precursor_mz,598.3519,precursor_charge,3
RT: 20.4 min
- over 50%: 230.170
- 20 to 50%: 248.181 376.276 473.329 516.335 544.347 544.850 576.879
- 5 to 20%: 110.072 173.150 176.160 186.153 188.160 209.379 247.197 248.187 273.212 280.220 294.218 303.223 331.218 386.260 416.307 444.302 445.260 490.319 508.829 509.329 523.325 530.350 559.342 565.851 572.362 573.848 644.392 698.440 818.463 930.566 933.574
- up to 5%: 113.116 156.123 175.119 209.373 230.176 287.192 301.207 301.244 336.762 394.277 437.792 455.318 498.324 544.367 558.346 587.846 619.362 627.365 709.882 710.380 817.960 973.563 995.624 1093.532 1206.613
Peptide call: (+229.16)-K(+229.16)LSSGNEENK(+229.16) - probable
Modified residues: a TMT 6/10/11-plex tag on the N-terminus, a TMT 6/10/11-plex tag on K1 and a TMT 6/10/11-plex tag on K10 | Monoisotopic mass: 1792.0299 Da | Taxon: Homo sapiens | Precursor neutral mass: 1792.034 Da | Order not shown by the fragments: G5-N6
Ions assigned: 376.276: y1, 490.319: y2, 619.362: y3, 1093.532: y8, 1206.613: y9, 294.218: b1^2+, 394.277: b3^2+, 437.792: b4^2+, 523.325: b6^2+, 587.846: b7^2+, 230.170: cleaved tag

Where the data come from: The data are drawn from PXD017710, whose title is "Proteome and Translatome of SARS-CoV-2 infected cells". Organism(s): Homo sapiens. Conditions of this sample: run type: fraction series; material: cells; fraction: 5. The digestion used trypsin. Fragmentation was carried out by HCD, with Q Exactive HF as the instrument.